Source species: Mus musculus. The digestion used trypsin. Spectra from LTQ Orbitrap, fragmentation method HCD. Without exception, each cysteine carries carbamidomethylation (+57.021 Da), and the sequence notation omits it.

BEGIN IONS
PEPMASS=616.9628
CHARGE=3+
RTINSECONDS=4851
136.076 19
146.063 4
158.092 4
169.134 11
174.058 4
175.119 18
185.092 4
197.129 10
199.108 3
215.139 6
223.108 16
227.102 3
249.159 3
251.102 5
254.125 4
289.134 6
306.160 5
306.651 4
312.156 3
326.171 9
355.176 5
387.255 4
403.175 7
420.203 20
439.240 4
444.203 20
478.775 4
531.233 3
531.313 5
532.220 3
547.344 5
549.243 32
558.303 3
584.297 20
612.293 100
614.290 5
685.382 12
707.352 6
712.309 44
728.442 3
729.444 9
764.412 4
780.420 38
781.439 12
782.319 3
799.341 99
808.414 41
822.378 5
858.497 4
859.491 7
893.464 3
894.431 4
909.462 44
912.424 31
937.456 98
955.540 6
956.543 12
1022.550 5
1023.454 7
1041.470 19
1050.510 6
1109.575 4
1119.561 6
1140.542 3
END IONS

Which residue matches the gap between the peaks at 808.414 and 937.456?
The distance between the peaks is 129.042, which fits the residue mass of glutamate (E), 129.043.

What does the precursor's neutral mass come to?
The calculation (m/z − 1.00728) × 3 returns 1847.867 Da.

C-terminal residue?
Residue: arginine (R).

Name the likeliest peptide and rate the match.
[Acetyl]-MNRPAPVEISYENMR, 99%

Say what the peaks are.
175.119	y1
306.160	y2
420.203	y3
549.243	y4
712.309	y5
799.341	y6
912.424	y7
1041.470	y8
1140.542	y9
174.058	b1
444.203	b3
612.293	b5
306.651	b5^2
355.176	b6^2
808.414	b7
937.456	b8
158.092	y1-NH3
289.134	y2-NH3
403.175	y3-NH3
531.233	y4-H2O
532.220	y4-NH3
782.319	y6-NH3
1023.454	y8-H2O
1119.561	b10-H2O
146.063	a1
584.297	a5
780.420	a7
909.462	a8
169.134	internal-PV-CO
197.129	internal-PV
223.108	internal-SY-CO
251.102	internal-SY
326.171	internal-PVE
439.240	internal-NRPA
136.076	imm. Y

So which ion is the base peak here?
m/z: 612.293 | Ion: b5 | Description: the first 5 residues (MNRPA), charge 1+